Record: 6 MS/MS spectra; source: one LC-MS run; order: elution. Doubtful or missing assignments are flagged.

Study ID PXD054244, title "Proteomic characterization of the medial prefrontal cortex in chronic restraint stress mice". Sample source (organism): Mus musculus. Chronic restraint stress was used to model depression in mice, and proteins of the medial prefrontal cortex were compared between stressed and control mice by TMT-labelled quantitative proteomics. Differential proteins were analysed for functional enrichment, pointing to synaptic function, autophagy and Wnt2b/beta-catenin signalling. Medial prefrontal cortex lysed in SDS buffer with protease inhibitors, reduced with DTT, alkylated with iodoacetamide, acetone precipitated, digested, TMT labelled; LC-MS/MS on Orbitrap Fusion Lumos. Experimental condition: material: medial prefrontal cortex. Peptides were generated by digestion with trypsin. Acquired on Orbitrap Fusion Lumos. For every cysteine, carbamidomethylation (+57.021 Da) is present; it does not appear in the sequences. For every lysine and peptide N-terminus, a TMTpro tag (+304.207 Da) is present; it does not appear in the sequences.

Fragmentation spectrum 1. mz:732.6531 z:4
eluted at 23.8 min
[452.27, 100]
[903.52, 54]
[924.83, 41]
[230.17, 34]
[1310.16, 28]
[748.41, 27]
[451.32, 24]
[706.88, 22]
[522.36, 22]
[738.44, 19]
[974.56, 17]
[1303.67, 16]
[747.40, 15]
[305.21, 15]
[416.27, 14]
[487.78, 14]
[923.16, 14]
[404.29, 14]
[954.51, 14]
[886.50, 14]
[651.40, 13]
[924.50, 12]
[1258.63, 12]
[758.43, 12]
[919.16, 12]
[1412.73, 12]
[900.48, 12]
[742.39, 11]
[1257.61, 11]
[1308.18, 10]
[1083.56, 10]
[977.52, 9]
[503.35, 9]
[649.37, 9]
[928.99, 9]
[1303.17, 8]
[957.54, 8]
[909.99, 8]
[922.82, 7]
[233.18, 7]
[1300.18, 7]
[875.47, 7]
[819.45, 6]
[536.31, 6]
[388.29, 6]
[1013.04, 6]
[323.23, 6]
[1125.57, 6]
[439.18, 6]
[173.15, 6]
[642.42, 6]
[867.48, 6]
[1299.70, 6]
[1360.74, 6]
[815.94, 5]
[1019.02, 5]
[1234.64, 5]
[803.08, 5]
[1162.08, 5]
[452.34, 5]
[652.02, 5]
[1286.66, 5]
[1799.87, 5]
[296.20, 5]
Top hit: VVREDAPPEDKESESEAK
Match confidence: near certain
Alternatives: nothing close
Elemental formula: C107[13C]21H210N26[15N]6O44
Annotation: intact tag (305.21), b1 (404.29), int PPED (439.18), y1 (451.32), b5 2+ (452.27), b6 2+ (487.78), b2 (503.35), y2 (522.36), b7 2+ (536.31), b3-NH3 (642.42), b9 2+ (649.37), y3 (651.40), y12 3+ (652.02), b10 2+ (706.88), y4 (738.44), y8 2+ (758.43), y9 2+ (815.94), y5 (867.48), b5-NH3 (886.50), b5 (903.52), y11 2+ (928.99), y6 (954.51), b6-NH3 (957.54), b6 (974.56), y12 2+ (977.52), y13 2+ (1013.04), y7 (1083.56), b10 (1412.73)

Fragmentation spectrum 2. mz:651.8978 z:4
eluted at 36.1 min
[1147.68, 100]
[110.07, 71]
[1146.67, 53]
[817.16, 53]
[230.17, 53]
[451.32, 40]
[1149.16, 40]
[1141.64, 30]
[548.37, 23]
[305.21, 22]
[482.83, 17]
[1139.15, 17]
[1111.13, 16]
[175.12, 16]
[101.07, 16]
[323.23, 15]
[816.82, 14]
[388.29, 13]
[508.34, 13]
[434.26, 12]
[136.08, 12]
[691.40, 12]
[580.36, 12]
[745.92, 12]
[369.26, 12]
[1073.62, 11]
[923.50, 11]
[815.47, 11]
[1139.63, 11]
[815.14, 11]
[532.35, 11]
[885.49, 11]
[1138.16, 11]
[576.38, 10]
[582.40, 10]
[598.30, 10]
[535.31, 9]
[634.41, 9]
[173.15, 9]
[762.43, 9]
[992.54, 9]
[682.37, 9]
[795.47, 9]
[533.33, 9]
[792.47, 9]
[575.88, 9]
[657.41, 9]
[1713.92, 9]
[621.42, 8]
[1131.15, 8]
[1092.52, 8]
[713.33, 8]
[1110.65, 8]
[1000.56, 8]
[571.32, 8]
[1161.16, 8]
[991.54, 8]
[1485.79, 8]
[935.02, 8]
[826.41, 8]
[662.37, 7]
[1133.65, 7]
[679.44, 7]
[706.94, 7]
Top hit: KVQVSYVIRDEVEK
Match confidence: very likely
Alternatives: nothing close
Elemental formula: C99[13C]21H201N23[15N]6O33
Annotation: Q immonium (101.07), Y immonium (136.08), intact tag (305.21), b1 2+ (369.26), y1 (451.32), b3 2+ (482.83), b4 2+ (532.35), b5 2+ (575.88), b5 2+ M+1 (576.38), y2 (580.36), b6 2+ (657.41), y3 (679.44), b7 2+ (706.94), y10-H2O 2+ (762.43), y5 (923.50)

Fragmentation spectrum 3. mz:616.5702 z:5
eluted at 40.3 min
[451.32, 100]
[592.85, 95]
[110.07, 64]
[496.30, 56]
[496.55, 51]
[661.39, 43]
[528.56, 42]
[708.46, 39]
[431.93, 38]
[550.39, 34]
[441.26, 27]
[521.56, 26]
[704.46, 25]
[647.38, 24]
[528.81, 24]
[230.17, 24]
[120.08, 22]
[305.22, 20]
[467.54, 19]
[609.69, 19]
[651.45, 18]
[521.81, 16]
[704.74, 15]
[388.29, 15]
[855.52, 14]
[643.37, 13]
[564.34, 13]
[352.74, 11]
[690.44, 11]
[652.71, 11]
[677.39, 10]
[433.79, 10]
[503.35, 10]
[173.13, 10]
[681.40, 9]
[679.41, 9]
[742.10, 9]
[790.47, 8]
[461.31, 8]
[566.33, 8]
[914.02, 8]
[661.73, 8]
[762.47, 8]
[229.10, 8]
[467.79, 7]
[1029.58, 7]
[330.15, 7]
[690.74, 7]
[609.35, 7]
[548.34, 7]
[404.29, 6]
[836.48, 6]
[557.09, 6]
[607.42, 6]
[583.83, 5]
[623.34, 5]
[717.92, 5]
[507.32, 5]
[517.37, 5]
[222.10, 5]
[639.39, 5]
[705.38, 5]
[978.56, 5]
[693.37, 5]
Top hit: KEFGGGHIKDELFGTVK
Match confidence: near certain
Alternatives: nothing close
Elemental formula: C117[13C]28H232N26[15N]8O37
Annotation: H immonium (110.07), F immonium (120.08), intact tag (305.22), b2 2+ (433.79), b7 3+ (441.26), y1 (451.32), b3 2+ (507.32), int KD (548.34), y2 (550.39), b5 2+ (564.34), b6 2+ (592.85), y3 (651.45), b7 2+ (661.39), y4 (708.46), b8 2+ (717.92), b12 3+ (742.10), int IKDE (790.47), y5 (855.52)

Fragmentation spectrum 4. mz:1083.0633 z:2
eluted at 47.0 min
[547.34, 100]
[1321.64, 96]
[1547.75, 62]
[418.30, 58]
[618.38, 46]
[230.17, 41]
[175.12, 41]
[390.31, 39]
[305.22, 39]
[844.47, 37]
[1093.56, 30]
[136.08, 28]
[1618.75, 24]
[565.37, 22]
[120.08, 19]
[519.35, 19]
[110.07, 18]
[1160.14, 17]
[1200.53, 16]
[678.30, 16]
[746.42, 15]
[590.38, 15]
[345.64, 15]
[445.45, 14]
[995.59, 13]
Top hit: LEAPEPMPSYAQMLQR
Match confidence: very likely
Alternatives: nothing close
Elemental formula: C89[13C]7H154N22[15N]2O28S2
Annotation: Y immonium (136.08), y1 (175.12), intact tag (305.22), a1 (390.31), b1 (418.30), a2 (519.35), b2 (547.34), a3 (590.38), b3 (618.38), b5 (844.47), y9 (1093.56), y11 (1321.64), y13 (1547.75), y14 (1618.75)

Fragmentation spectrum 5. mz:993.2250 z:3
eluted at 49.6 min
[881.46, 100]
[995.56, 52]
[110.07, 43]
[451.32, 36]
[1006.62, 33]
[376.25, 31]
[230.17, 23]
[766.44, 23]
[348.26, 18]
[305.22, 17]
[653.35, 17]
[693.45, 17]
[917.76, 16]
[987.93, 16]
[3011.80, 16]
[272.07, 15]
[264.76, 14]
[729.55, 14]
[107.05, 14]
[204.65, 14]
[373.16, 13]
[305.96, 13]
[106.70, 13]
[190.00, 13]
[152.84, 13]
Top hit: AYNIDIPATQQTTHIEALLEK
Match confidence: very likely
Alternatives: nothing close
Elemental formula: C121[13C]14H219N29[15N]4O41
Annotation: H immonium (110.07), a1 (348.26), b1 (376.25), y1 (451.32), b3 (653.35), y3 (693.45), b4 (766.44), b5 (881.46), y6 (1006.62)

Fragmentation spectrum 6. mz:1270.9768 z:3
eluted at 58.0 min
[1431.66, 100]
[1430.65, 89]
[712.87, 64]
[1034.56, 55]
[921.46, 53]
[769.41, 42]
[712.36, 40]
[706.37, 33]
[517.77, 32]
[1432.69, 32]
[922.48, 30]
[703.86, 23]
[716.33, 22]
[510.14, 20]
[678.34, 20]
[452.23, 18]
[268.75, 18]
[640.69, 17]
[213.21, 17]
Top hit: AQSDSQLFNQLLVTEGMTLPPETQEAATEMAR
Match confidence: toss-up
Alternatives: nothing close
Annotation: b4 (706.37), b6 (921.46), b7 (1034.56), y13 (1430.65), y13 M+1 (1431.66)